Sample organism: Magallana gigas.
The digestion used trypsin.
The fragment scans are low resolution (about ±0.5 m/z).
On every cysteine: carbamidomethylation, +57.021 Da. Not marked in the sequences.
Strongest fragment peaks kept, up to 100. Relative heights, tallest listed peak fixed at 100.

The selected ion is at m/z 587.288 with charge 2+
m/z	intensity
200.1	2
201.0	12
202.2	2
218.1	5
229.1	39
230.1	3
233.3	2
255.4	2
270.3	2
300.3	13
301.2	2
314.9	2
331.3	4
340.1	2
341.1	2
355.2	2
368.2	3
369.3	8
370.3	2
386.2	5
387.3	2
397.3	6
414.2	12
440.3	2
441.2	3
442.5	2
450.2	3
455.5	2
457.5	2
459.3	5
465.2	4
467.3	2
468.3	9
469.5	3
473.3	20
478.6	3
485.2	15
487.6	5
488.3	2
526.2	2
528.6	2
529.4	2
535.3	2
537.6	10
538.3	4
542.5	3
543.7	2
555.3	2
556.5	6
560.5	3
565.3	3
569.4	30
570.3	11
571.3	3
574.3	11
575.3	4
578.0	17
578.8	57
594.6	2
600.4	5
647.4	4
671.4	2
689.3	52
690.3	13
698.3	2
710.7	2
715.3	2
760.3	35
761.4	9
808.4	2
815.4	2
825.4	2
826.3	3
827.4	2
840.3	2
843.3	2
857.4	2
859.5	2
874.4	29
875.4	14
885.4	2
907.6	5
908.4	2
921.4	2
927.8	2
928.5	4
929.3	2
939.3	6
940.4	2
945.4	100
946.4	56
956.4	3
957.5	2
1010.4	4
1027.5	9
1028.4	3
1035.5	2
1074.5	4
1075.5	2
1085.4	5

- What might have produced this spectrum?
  {"VEANADDQIAK": 0.99}

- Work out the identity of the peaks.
  218.1 y2+; 331.3 y3+; 459.3 y4+; 574.3 y5+; 689.3 y6+; 760.3 y7+; 874.4 y8+; 945.4 y9+; 473.3 y9++; 1074.5 y10+; 537.6 y10++; 229.1 b2+; 300.3 b3+; 414.2 b4+; 485.2 b5+; 843.3 b8+; 956.4 b9+; 1027.5 b10+; 441.2 y4-H2O+; 397.3 b4-NH3+; 467.3 b5-H2O+; 468.3 b5-NH3+; 826.3 b8-NH3+; 939.3 b9-NH3+; 1010.4 b10-NH3+; 386.2 a4+; 201.0 a2+ or y2-NH3+; 578.0 p-H2O++; 575.3 y5+ isotope; 690.3 y6+ isotope; 761.4 y7+ isotope; 827.4 b8-NH3+ isotope; 875.4 y8+ isotope; 940.4 b9-NH3+ isotope; 946.4 y9+ isotope; 957.5 b9+ isotope; 1028.4 b10+ isotope; 1075.5 y10+ isotope

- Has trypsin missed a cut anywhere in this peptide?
  No.

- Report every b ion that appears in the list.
  b2, b3, b4, b5, b8, b9 and b10.

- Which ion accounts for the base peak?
  Identity of m/z 945.4: y9+ - the last 9 residues (ANADDQIAK), charge 1+.